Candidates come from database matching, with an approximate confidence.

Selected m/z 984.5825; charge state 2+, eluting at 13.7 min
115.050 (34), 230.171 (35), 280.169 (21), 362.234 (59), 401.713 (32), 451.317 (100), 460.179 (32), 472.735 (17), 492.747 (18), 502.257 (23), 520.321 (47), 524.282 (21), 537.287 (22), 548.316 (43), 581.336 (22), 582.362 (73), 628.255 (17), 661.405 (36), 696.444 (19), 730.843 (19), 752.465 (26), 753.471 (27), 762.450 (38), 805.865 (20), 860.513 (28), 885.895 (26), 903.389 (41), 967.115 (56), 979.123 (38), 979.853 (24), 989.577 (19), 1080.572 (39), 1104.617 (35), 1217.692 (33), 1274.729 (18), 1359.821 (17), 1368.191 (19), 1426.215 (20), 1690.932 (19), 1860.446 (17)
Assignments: y1 451.317, y2 582.362, y4 752.465, b1 362.234, b2 548.316, b3 661.405, b4 762.450, b6 989.577, a2 520.321
Leading candidate: [+304.2071]-GWLTINNIGIMK[+304.2071]
Confidence in the match: almost certain
Could also be: -
PTMs: a TMTpro tag on the N-terminus and a TMTpro tag on K12
Molecular formula: C78[13C]14H152N18[15N]4O22S
Error: -1.0 ppm
Protein: Dynamin-1 (DNM1, Q05193)
Precursor neutral mass: 1967.150 Da

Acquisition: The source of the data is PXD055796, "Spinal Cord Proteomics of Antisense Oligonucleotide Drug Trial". The sample material stems from Homo sapiens. The sample: run type: fraction series; material: spinal cord tissue; extract: high-pH reversed-phase peptide fraction; fraction: 49. Proteins were cut into peptides with trypsin. MS instrument: Orbitrap Astral | fragmentation: HCD.